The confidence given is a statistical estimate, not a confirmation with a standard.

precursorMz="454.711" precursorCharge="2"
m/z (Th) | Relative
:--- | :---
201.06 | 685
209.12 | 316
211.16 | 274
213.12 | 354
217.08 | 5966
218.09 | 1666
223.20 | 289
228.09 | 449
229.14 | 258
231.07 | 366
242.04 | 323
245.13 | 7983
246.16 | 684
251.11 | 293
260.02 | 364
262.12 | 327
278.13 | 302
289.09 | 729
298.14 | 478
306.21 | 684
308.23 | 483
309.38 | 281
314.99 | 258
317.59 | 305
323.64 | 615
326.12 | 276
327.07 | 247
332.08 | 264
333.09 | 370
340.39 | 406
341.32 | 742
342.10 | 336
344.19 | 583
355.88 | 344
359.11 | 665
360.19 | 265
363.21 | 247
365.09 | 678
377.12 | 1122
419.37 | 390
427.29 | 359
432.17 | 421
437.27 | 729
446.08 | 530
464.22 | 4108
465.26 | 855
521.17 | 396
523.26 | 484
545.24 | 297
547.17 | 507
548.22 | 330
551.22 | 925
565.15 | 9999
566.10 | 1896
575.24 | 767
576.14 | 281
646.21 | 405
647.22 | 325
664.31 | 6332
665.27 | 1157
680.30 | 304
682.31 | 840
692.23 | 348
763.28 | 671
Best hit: DEVTSAMR
Match probability: 99%
Modified residues: none
Molecular formula: C35H61N11O15S
Theoretical neutral mass: 907.4069 Da
Share of listed intensity explained: 63%
Backbone bonds with an ion: 5 of 7
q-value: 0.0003
Protein match: DNA polymerase I (polA, O34996)
Organism: Bacillus subtilis
Observed mass: 907.407 Da
Order not shown by the fragments: D1-E2, M7-R8
Fragment ions: y2 +MR at 306.21, y3 +A at 377.12, y4 +S at 464.22, y5 +T at 565.15, y6 +V at 664.31, b2 +DE at 245.13, b3 +V at 344.19, b3-H2O at 326.12, a2 at 217.08, y4 isotope at 465.26, y5 isotope at 566.10, y6 isotope at 665.27

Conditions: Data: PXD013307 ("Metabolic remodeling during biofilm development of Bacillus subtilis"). Taxon: Bacillus subtilis subsp. subtilis NCIB 3610 = ATCC 6051 = DSM 10. Sample details: strain: NCIB 3610; material: pellicle biofilm cells; time: 32 h. The peptides result from digestion with trypsin. Fragmentation mode: HCD. The fragment scans are low resolution (about ±0.5 m/z).